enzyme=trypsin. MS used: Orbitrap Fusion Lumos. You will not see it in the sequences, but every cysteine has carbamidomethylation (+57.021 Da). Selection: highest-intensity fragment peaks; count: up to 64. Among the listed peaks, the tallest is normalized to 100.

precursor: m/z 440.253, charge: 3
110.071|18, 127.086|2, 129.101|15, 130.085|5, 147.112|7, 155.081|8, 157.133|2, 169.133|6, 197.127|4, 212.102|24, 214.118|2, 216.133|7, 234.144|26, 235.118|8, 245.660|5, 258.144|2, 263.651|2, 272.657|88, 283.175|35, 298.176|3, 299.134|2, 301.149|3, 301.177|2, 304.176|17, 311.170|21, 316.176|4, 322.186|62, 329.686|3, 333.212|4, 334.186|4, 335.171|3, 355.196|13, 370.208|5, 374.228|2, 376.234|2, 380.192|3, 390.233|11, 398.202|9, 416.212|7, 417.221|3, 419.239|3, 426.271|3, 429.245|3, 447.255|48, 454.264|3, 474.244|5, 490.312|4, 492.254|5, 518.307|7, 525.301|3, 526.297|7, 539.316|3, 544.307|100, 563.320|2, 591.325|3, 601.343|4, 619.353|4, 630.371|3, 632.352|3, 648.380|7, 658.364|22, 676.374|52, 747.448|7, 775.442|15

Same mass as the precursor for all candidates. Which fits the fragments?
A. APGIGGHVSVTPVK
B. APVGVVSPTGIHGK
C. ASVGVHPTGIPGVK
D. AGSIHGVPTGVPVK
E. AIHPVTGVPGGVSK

Which one? E, AIHPVTGVPGGVSK.

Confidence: very high, 99%
Explained peaks: immonium H = 110.071, int(PG-CO) = 127.086, y1-H2O = 129.101, y1-NH3 = 130.085, y1 = 147.112, int(PG) = 155.081, a2 = 157.133, int(PV-CO) = 169.133, int(PV) = 197.127, int(PGG) = 212.102, int(GGV) = 214.118, y2-H2O = 216.133, y2 = 234.144, int(HP) = 235.118, int(VTG) = 258.144, y6-H2O 2+ = 263.651, y6 2+ = 272.657, int(PVT) = 298.176, int(GGVS) = 301.149, b6-H2O 2+ = 301.177, b3-H2O = 304.176, int(GVPG) = 311.170, b3 = 322.186, b7-H2O 2+ = 329.686, y3 = 333.212, int(HPV) = 334.186, int(PVTG) = 355.196, y4 = 390.233, int(PGGVS) = 398.202, b4 = 419.239, y5-H2O = 429.245, y5 = 447.255, int(PVTGV) = 454.264, a5 = 490.312, b5 = 518.307, y6-H2O = 526.297, y6 = 544.307, b6-H2O = 601.343, b6 = 619.353, a7 = 648.380, b7-H2O = 658.364, b7 = 676.374, a8 = 747.448, b8 = 775.442